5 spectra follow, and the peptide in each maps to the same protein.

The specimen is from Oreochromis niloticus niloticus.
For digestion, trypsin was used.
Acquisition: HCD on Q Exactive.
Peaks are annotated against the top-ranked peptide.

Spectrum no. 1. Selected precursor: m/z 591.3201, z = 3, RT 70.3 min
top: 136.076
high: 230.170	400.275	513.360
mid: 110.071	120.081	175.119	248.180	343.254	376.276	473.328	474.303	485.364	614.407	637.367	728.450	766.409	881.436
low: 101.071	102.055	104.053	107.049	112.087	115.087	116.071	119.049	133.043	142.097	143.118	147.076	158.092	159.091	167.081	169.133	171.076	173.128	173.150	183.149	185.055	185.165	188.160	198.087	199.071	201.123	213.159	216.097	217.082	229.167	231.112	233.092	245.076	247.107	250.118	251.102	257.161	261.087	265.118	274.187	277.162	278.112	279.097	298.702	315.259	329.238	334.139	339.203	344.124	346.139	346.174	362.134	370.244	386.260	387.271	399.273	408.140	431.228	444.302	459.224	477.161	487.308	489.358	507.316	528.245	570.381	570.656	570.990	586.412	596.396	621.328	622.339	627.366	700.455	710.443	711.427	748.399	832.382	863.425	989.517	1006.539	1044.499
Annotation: 175.119 is y1, 274.187 is y2, 387.271 is y3, 474.303 is y4, 637.367 is y5, 766.409 is y6, 881.436 is y7, 1044.499 is y8, 343.254 is b1, 400.275 is b2, 513.360 is b3, 614.407 is b4, 728.450 is b5, 1006.539 is b7, 158.092 is y1-NH3, 257.161 is y2-NH3, 370.244 is y3-NH3, 748.399 is y6-H2O, 863.425 is y7-H2O, 596.396 is b4-H2O, 710.443 is b5-H2O, 711.427 is b5-NH3, 989.517 is b7-NH3, 315.259 is a1, 485.364 is a3, 586.412 is a4, 700.455 is a5, 173.128 is int(SL-CO), 185.165 is int(LV-CO), 198.087 is int(TN-H2O), 201.123 is int(SL), 213.159 is int(LV), 216.097 is int(TN), 217.082 is int(DE-CO), 233.092 is int(YS-H2O), 245.076 is int(DE), 250.118 is int(NY-CO), 251.102 is int(YS), 278.112 is int(NY), 279.097 is int(YD), 408.140 is int(YDE), 102.055 is imm(E), 112.087 is imm(R-NH3), 136.076 is imm(Y), 230.170 is intact tag
Possible identities:
1) (tmt)-IGITNYDEYSLVR	firm

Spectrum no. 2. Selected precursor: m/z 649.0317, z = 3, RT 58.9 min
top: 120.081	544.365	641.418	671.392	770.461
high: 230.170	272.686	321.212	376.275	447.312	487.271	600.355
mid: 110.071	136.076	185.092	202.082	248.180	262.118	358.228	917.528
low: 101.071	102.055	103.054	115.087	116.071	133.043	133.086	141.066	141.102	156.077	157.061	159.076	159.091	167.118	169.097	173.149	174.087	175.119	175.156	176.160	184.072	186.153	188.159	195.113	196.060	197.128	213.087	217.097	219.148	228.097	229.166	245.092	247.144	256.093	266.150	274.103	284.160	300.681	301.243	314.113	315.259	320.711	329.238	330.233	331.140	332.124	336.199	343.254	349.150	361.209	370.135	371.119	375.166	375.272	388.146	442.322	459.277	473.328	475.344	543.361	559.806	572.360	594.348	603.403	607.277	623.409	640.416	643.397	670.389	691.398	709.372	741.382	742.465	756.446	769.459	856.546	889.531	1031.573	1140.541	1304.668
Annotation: 376.275 is y1, 447.312 is y2, 544.365 is y3, 272.686 is y3 2+, 641.418 is y4, 321.212 is y4 2+, 756.446 is y5, 358.228 is b1, 487.271 is b2, 600.355 is b3, 671.392 is b4, 770.461 is b5, 917.528 is b6, 1031.573 is b7, 1304.668 is b10, 623.409 is y4-H2O, 330.233 is a1, 459.277 is a2, 572.360 is a3, 643.397 is a4, 742.465 is a5, 889.531 is a6, 141.066 is int(SA-H2O), 141.102 is int(PA-CO), 159.076 is int(SA), 167.118 is int(PP-CO), 169.097 is int(PA), 174.087 is int(NS-CO), 184.072 is int(NS-H2O), 185.092 is int(DP-CO), 195.113 is int(PP), 202.082 is int(NS), 213.087 is int(DP), 219.148 is int(VF-CO), 247.144 is int(VF), 256.093 is int(SAD-H2O), 262.118 is int(FN), 266.150 is int(PPA), 274.103 is int(SAD), 331.140 is int(FNS-H2O), 349.150 is int(FNS), 388.146 is int(NSAD), 101.071 is imm(Q), 102.055 is imm(E), 120.081 is imm(F), 230.170 is intact tag
Possible identities:
1) (tmt)-QELAVFNSADPPAK(tmt)	firm

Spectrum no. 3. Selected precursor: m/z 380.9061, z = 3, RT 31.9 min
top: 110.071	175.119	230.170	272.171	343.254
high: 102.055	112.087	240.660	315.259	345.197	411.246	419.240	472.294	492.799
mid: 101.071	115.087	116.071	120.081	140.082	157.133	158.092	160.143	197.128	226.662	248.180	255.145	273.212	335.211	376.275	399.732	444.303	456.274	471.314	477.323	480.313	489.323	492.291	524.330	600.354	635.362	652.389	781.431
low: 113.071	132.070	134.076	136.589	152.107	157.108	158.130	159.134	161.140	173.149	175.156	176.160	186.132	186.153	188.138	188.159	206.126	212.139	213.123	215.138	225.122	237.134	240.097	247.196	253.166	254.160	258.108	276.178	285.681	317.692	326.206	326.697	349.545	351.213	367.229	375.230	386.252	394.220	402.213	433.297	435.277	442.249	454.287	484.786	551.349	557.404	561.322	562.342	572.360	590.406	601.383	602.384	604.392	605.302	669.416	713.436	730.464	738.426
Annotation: 175.119 is y1, 272.171 is y2, 136.589 is y2 2+, 669.416 is y5, 335.211 is y5 2+, 399.732 is y6 2+, 343.254 is b1, 472.294 is b2, 600.354 is b3, 713.436 is b4, 435.277 is b5 2+, 157.108 is y1-H2O, 158.092 is y1-NH3, 254.160 is y2-H2O, 255.145 is y2-NH3, 411.246 is y3-NH3, 206.126 is y3-NH3 2+, 524.330 is y4-NH3, 652.389 is y5-NH3, 326.697 is y5-NH3 2+, 781.431 is y6-NH3, 454.287 is b2-H2O, 315.259 is a1, 444.303 is a2, 572.360 is a3, 375.230 is parent-NH3 3+, 101.071 is imm(Q), 102.055 is imm(E), 112.087 is imm(R-NH3), 230.170 is intact tag
Possible identities:
1) (tmt)-LEQLRPR	firm

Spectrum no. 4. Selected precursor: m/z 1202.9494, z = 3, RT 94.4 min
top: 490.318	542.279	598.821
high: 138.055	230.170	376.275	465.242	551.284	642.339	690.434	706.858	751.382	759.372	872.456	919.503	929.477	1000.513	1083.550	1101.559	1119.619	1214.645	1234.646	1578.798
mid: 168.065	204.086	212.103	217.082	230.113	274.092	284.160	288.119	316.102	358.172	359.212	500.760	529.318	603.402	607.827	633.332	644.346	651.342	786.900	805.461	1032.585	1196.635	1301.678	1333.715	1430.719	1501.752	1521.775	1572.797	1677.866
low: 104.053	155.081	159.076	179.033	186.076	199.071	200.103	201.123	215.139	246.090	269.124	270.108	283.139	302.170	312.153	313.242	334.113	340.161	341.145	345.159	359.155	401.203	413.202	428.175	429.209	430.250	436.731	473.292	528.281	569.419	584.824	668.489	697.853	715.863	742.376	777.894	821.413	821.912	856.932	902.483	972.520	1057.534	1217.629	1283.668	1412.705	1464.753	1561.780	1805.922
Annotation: 376.275 is y1, 490.318 is y2, 603.402 is y3, 690.434 is y4, 805.461 is y5, 919.503 is y6, 1032.585 is y7, 1119.619 is y8, 1234.646 is y9, 1333.715 is y10, 1464.753 is y11, 1521.775 is y12, 1578.798 is y13, 1677.866 is y14, 1805.922 is y16, 359.212 is b1, 430.250 is b2, 529.318 is b3, 644.346 is b4, 759.372 is b5, 872.456 is b6, 929.477 is b7, 1000.513 is b8, 1101.559 is b9, 1214.645 is b10, 1301.678 is b11, 1430.719 is b12, 1501.752 is b13, 1572.797 is b14, 473.292 is y2-NH3, 902.483 is y6-NH3, 1217.629 is y9-NH3, 1561.780 is y13-NH3, 1083.550 is b9-H2O, 1196.635 is b10-H2O, 1283.668 is b11-H2O, 1412.705 is b12-H2O, 972.520 is a8, 159.076 is int(AS), 199.071 is int(SE-H2O), 200.103 is int(AAG), 201.123 is int(LS), 212.103 is int(GAT-H2O), 215.139 is int(TL), 217.082 is int(SE), 230.113 is int(GAT), 246.090 is int(GGM), 270.108 is int(SEA-H2O), 284.160 is int(TLS-H2O), 288.119 is int(SEA), 302.170 is int(TLS), 345.159 is int(VGGM), 359.155 is int(SEAA), 401.203 is int(LSEA), 104.053 is imm(M), 230.170 is intact tag
Possible identities:
1) (tmt)-EAVDDLGATLSEAASAAGAVGGMVDSINDSINK(tmt)	firm

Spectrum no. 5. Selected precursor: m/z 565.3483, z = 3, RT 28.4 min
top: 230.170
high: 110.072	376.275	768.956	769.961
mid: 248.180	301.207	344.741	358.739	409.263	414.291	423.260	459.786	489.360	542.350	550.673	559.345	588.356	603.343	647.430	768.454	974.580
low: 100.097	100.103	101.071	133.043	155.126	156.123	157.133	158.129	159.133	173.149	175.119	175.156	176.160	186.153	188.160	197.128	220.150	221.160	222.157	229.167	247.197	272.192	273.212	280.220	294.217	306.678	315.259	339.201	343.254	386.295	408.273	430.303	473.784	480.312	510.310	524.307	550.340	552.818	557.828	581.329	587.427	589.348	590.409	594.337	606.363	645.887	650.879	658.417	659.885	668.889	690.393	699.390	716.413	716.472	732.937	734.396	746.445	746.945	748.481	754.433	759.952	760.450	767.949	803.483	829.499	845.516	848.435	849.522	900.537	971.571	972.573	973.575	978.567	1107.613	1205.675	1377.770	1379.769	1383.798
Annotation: 376.275 is y1, 489.360 is y2, 590.409 is y3, 647.430 is y4, 748.481 is y5, 849.522 is y6, 978.567 is y7, 1107.613 is y8, 587.427 is b1, 294.217 is b1 2+, 716.472 is b2, 358.739 is b2 2+, 845.516 is b3, 423.260 is b3 2+, 473.784 is b4 2+, 524.307 is b5 2+, 552.818 is b6 2+, 1205.675 is b7, 603.343 is b7 2+, 659.885 is b8 2+, 594.337 is b7-H2O 2+, 650.879 is b8-H2O 2+, 559.345 is parent-H2O 3+, 230.170 is intact tag
Possible identities:
1) (tmt)-K(tmt)EETTGTLK(tmt)	firm

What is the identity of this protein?
Talin 1 (TLN1, I3K0F0).